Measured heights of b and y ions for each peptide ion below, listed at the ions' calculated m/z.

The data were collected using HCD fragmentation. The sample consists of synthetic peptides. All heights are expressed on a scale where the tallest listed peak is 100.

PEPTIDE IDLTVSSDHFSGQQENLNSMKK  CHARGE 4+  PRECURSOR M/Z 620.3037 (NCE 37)
229.1183/100 = b2
834.4502/43 = y7
607.3232/38 = y5
968.9445/32 = y17(2+)
275.2078/28 = y2
1363.6635/28 = y12
147.1128/26 = y1
493.2803/26 = y4
720.4073/26 = y6
824.3990/26 = y14(2+)
963.4928/25 = y8
1018.4787/19 = y18(2+)
1091.5514/15 = y9
1069.0026/13 = y19(2+)
406.2483/11 = y3
1276.6315/11 = y11
1510.7318/9 = y13
925.4285/8 = y16(2+)
1259.5902/8 = b12
443.2500/6 = b4
1202.5688/6 = b11
342.2024/4 = b3
417.7287/4 = y7(2+)
682.3354/4 = y12(2+)
755.8696/4 = y13(2+)
1219.6100/4 = y10

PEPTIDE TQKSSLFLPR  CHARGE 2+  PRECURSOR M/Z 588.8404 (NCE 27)
819.4723/100 = y7
474.2873/85 = y8(2+)
947.5673/85 = y8
230.1135/73 = b2
732.4403/31 = y6
272.1717/23 = y2
532.3242/19 = y4
358.2085/12 = b3
385.2558/12 = y3
445.2405/12 = b4
538.3166/8 = y9(2+)
645.4083/8 = y5
905.5091/8 = b8

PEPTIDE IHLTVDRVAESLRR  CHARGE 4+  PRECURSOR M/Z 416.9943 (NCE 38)
175.1190/100 = y1
251.1503/46 = b2
472.2757/43 = y12(3+)
434.5810/37 = y11(3+)
266.1717/23 = y4(2+)
329.5333/14 = y8(3+)
415.7458/14 = y7(2+)
651.3679/14 = y11(2+)
366.2116/10 = y6(2+)
551.3098/9 = y9(2+)
340.1923/7 = b6(2+)
600.8440/6 = y10(2+)
493.7963/5 = y8(2+)
331.2201/4 = y2
400.8984/4 = y10(3+)
166.1137/3 = y2(2+)
364.2343/3 = b3
531.3362/3 = y4
222.6557/2 = y3(2+)
367.8756/2 = y9(3+)
660.3787/2 = y5
707.9099/2 = y12(2+)
731.4158/2 = y6

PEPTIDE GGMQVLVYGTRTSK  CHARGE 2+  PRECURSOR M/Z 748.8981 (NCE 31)
1024.5786/100 = y9
812.4261/94 = y7
911.4945/74 = y8
649.3628/42 = y6
1123.6470/34 = y10
374.1493/30 = b4
473.2177/28 = b5
586.3018/23 = b6
246.0907/15 = b3
685.3702/14 = b7
147.1128/10 = y1
626.3564/9 = y11(2+)
691.8766/6 = y12(2+)
1251.7056/6 = y11
491.2936/5 = y4
592.3413/5 = y5
234.1448/4 = y2
848.4335/4 = b8
1162.6038/4 = b11
562.3271/2 = y10(2+)
335.1925/1 = y3
1350.6835/1 = b13

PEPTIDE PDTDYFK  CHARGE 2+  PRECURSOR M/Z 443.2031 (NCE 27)
788.3461/100 = y6
673.3192/47 = y5
213.0870/26 = b2
147.1128/24 = y1
429.1616/23 = b4
294.1812/22 = y2
457.2445/21 = y3
592.2249/12 = b5
314.1347/8 = b3
572.2715/8 = y4
739.2933/2 = b6

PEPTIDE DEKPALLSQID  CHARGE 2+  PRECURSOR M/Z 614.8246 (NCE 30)
982.5204/100 = b9
247.1288/95 = y2
654.3457/94 = b6
767.4298/73 = b7
384.2185/38 = b7(2+)
427.7346/27 = b8(2+)
854.4618/20 = b8
134.0448/16 = y1
245.0768/16 = b2
541.2617/13 = b5
462.2195/12 = y4
856.4775/10 = y8
373.1718/8 = b3
491.7638/8 = b9(2+)
375.1874/7 = y3
548.3058/7 = b10(2+)
575.3035/6 = y5
984.5724/5 = y9
327.6765/3 = b6(2+)
688.3876/1 = y6

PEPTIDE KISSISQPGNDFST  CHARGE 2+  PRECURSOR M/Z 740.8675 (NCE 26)
737.3101/100 = y7
744.4250/73 = b7
207.0975/19 = y2
529.3344/19 = b5
1127.5691/16 = b11
1274.6376/11 = b12
564.2882/10 = b11(2+)
616.3665/8 = b6
681.3384/8 = b13(2+)
637.8224/6 = b12(2+)
1012.5422/6 = b10
120.0655/4 = y1
865.3687/4 = y8
952.4007/4 = y9
242.1863/3 = b2
329.2183/3 = b3
354.1660/3 = y3
898.4993/3 = b9
416.2504/2 = b4
841.4778/2 = b8

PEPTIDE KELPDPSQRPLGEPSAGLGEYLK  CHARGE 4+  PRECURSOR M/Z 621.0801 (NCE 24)
724.3806/100 = b13(2+)
609.3243/58 = y5
517.7795/41 = y10(2+)
779.4298/40 = y7
880.4523/35 = b17(2+)
816.4230/22 = b15(2+)
583.3086/17 = b5
850.4669/14 = y8
722.4083/11 = y6
851.9416/9 = b16(2+)
425.7371/7 = y8(2+)
937.4989/7 = y9
361.7078/6 = y6(2+)
659.8593/6 = b12(2+)
371.2289/5 = b3
526.2802/5 = b9(2+)
390.2185/4 = y7(2+)
631.3486/4 = b11(2+)
633.6705/4 = y18(3+)
147.1128/3 = y1
423.2602/3 = y3
483.2562/3 = b13(3+)
544.6178/3 = b15(3+)
552.3028/3 = y4
587.3040/3 = b17(3+)
715.8799/3 = y14(2+)
260.1969/2 = y2
384.2003/2 = b7(2+)
529.6227/2 = y15(3+)
1034.5516/2 = y10
857.9598/1 = y16(2+)

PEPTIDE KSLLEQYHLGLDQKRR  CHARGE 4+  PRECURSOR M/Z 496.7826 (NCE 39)
175.1190/100 = y1
493.2987/57 = y8(2+)
771.9104/52 = y12(2+)
828.4525/43 = y13(2+)
561.8282/41 = y9(2+)
294.1904/40 = y4(2+)
643.3598/37 = y10(2+)
436.7567/35 = y7(2+)
707.3891/34 = y11(2+)
699.3748/24 = b12(2+)
763.4041/23 = b13(2+)
587.3736/22 = y4
374.8879/13 = y9(3+)
509.2718/12 = b13(3+)
428.2433/9 = b11(3+)
466.5856/9 = b12(3+)
552.6374/7 = y13(3+)
590.3321/7 = y14(3+)
702.4006/5 = y5
985.5901/5 = y8
216.1343/3 = b2
408.2459/3 = y6(2+)